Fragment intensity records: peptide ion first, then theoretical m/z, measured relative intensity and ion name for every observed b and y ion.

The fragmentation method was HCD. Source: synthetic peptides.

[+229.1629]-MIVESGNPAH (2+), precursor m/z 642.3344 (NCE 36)
moz: 1128.592 intensity: 8 label: b9 / moz: 1057.555 intensity: 1 label: b8 / moz: 960.502 intensity: 12 label: b7 / moz: 846.459 intensity: 6 label: b6 / moz: 789.438 intensity: 2 label: b5 / moz: 702.406 intensity: 6 label: b4 / moz: 573.363 intensity: 6 label: b3 / moz: 474.295 intensity: 5 label: b2
moz: 361.211 intensity: 5 label: b1 / moz: 324.167 intensity: 8 label: y3 / moz: 227.114 intensity: 3 label: y2 / moz: 156.077 intensity: 100 label: y1

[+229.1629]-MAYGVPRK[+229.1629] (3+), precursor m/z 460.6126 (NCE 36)
moz: 1019.620 intensity: 6 label: y7 / moz: 948.583 intensity: 3 label: y6 / moz: 785.519 intensity: 5 label: y5 / moz: 751.401 intensity: 23 label: b5 / moz: 652.333 intensity: 100 label: b4 / moz: 629.430 intensity: 6 label: y3 / moz: 595.311 intensity: 22 label: b3 / moz: 510.314 intensity: 22 label: y7++
moz: 502.781 intensity: 6 label: b7++ / moz: 474.795 intensity: 5 label: y6++ / moz: 432.248 intensity: 30 label: b2 / moz: 393.263 intensity: 3 label: y5++ / moz: 376.276 intensity: 30 label: y1 / moz: 361.211 intensity: 13 label: b1 / moz: 315.218 intensity: 7 label: y3++

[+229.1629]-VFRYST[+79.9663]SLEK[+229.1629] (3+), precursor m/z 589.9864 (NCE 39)
moz: 795.471 intensity: 5 label: b4 / moz: 705.434 intensity: 59 label: y4 / moz: 632.408 intensity: 5 label: b3 / moz: 618.402 intensity: 42 label: y3 / moz: 505.318 intensity: 100 label: y2 / moz: 476.307 intensity: 18 label: b2 / moz: 441.755 intensity: 17 label: b5++ / moz: 398.239 intensity: 8 label: b4++
moz: 376.276 intensity: 99 label: y1 / moz: 329.239 intensity: 33 label: b1 / moz: 316.708 intensity: 51 label: b3++ / moz: 309.705 intensity: 3 label: y3++

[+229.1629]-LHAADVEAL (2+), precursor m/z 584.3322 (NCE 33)
moz: 1036.562 intensity: 1 label: b8 / moz: 965.525 intensity: 7 label: b7 / moz: 836.483 intensity: 7 label: b6 / moz: 737.414 intensity: 19 label: b5 / moz: 622.387 intensity: 6 label: b4 / moz: 551.350 intensity: 5 label: b3 / moz: 518.785 intensity: 19 label: b8++ / moz: 483.266 intensity: 58 label: b7++
moz: 480.313 intensity: 6 label: b2 / moz: 418.745 intensity: 28 label: b6++ / moz: 369.211 intensity: 100 label: b5++ / moz: 343.254 intensity: 11 label: b1 / moz: 332.182 intensity: 1 label: y3 / moz: 311.697 intensity: 7 label: b4++ / moz: 203.139 intensity: 9 label: y2 / moz: 132.102 intensity: 7 label: y1

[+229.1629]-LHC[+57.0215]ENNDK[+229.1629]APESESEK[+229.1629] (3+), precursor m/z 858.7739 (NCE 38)
moz: 1116.534 intensity: 36 label: y15++ / moz: 1112.499 intensity: 50 label: b7 / moz: 1105.557 intensity: 16 label: y8 / moz: 1048.004 intensity: 9 label: y14++ / moz: 1035.502 intensity: 39 label: b14++ / moz: 1034.520 intensity: 98 label: y7 / moz: 991.986 intensity: 11 label: b13++ / moz: 903.468 intensity: 18 label: y12++
moz: 883.948 intensity: 20 label: b11++ / moz: 883.429 intensity: 11 label: b5 / moz: 808.425 intensity: 48 label: y5 / moz: 770.901 intensity: 61 label: b9++ / moz: 769.386 intensity: 11 label: b4 / moz: 735.382 intensity: 55 label: b8++ / moz: 731.911 intensity: 100 label: y9++ / moz: 721.393 intensity: 23 label: y4
moz: 640.344 intensity: 11 label: b3 / moz: 592.350 intensity: 39 label: y3 / moz: 505.318 intensity: 11 label: y2 / moz: 480.313 intensity: 50 label: b2 / moz: 376.276 intensity: 52 label: y1 / moz: 343.254 intensity: 66 label: b1

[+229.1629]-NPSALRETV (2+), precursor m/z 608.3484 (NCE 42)
moz: 872.484 intensity: 65 label: y8 / moz: 775.431 intensity: 8 label: y7 / moz: 712.419 intensity: 25 label: b5 / moz: 688.399 intensity: 5 label: y6 / moz: 617.362 intensity: 5 label: y5 / moz: 599.335 intensity: 77 label: b4 / moz: 549.809 intensity: 7 label: b8++ / moz: 528.298 intensity: 26 label: b3
moz: 504.278 intensity: 6 label: y4 / moz: 499.285 intensity: 12 label: b7++ / moz: 441.266 intensity: 4 label: b2 / moz: 434.764 intensity: 24 label: b6++ / moz: 348.177 intensity: 1 label: y3 / moz: 344.213 intensity: 100 label: b1 / moz: 219.134 intensity: 16 label: y2 / moz: 118.086 intensity: 8 label: y1

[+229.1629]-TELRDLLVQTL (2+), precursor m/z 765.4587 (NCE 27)
moz: 1297.768 intensity: 6 label: b9 / moz: 1199.699 intensity: 2 label: y10 / moz: 1169.709 intensity: 15 label: b8 / moz: 1070.641 intensity: 16 label: b7 / moz: 957.573 intensity: 3 label: y8 / moz: 844.473 intensity: 15 label: b5 / moz: 729.446 intensity: 4 label: b4 / moz: 699.911 intensity: 96 label: b10++
moz: 686.445 intensity: 12 label: y6 / moz: 649.388 intensity: 100 label: b9++ / moz: 585.358 intensity: 27 label: b8++ / moz: 573.345 intensity: 2 label: b3 / moz: 535.824 intensity: 12 label: b7++ / moz: 479.282 intensity: 5 label: b6++ / moz: 460.260 intensity: 22 label: b2 / moz: 422.740 intensity: 21 label: b5++
moz: 361.208 intensity: 21 label: y3 / moz: 331.218 intensity: 6 label: b1 / moz: 233.150 intensity: 19 label: y2 / moz: 132.102 intensity: 5 label: y1

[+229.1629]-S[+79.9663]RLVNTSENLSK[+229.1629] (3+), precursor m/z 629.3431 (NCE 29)
moz: 1121.600 intensity: 7 label: y8 / moz: 1007.557 intensity: 5 label: y7 / moz: 906.509 intensity: 10 label: y6 / moz: 819.477 intensity: 12 label: y5 / moz: 765.422 intensity: 2 label: b4 / moz: 745.430 intensity: 5 label: y11++ / moz: 712.361 intensity: 11 label: b10++ / moz: 690.435 intensity: 32 label: y4
moz: 655.819 intensity: 30 label: b9++ / moz: 598.797 intensity: 24 label: b8++ / moz: 576.392 intensity: 32 label: y3 / moz: 534.276 intensity: 4 label: b7++ / moz: 490.760 intensity: 7 label: b6++ / moz: 463.308 intensity: 100 label: y2 / moz: 440.236 intensity: 14 label: b5++ / moz: 397.169 intensity: 3 label: b1
moz: 383.215 intensity: 13 label: b4++ / moz: 376.276 intensity: 31 label: y1 / moz: 345.721 intensity: 2 label: y4++ / moz: 333.681 intensity: 7 label: b3++ / moz: 288.700 intensity: 2 label: y3++ / moz: 277.138 intensity: 5 label: b2++

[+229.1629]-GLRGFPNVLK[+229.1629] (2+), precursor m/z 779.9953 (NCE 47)
moz: 1070.631 intensity: 7 label: b8 / moz: 971.562 intensity: 15 label: b7 / moz: 857.519 intensity: 8 label: b6 / moz: 799.524 intensity: 23 label: y5 / moz: 760.467 intensity: 8 label: b5 / moz: 613.398 intensity: 8 label: b4 / moz: 588.428 intensity: 13 label: y3 / moz: 556.377 intensity: 32 label: b3
moz: 489.360 intensity: 38 label: y2 / moz: 486.285 intensity: 18 label: b7++ / moz: 400.276 intensity: 51 label: b2 / moz: 376.276 intensity: 100 label: y1 / moz: 287.192 intensity: 84 label: b1